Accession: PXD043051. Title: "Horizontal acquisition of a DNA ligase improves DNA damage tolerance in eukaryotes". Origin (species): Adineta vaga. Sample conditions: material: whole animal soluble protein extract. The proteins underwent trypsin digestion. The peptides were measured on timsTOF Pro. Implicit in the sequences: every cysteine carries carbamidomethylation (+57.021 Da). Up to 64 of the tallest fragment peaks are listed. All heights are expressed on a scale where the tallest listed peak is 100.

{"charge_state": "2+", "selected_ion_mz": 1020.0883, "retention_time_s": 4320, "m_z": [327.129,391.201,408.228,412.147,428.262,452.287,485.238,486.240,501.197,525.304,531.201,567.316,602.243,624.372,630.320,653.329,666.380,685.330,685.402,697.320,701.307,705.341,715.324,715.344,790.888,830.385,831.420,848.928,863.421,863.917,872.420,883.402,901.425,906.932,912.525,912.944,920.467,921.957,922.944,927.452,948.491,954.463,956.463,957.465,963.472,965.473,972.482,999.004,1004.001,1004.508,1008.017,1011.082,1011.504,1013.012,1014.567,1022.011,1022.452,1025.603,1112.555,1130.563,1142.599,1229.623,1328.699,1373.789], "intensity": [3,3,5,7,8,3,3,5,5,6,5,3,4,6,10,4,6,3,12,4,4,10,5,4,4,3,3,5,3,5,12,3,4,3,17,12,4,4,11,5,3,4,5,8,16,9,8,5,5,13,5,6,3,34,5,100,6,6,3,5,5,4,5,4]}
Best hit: LPLQDVYKINGIGTVPVGR
Confidence: 90%
Lower-ranked matches: none in contention
Mods: none
Formula: C93H155N25O26
Precursor error: +2.2 ppm
Explained intensity: 8%
Bond coverage: 5 of 18
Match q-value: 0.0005
From protein: Elongation factor 1-alpha (BJG266_LOCUS43175, A0A815THM6)
Protein positions: 248-266
Order taken from the database: L1-Q4, Y7-I12, G13-V15, P16-R19
Assignments: 428.262 (y4), 685.402 (y7), 1373.789 (y13), 452.287 (b4), 567.316 (b5), 666.380 (b6), 1011.082 (precursor-H2O^2)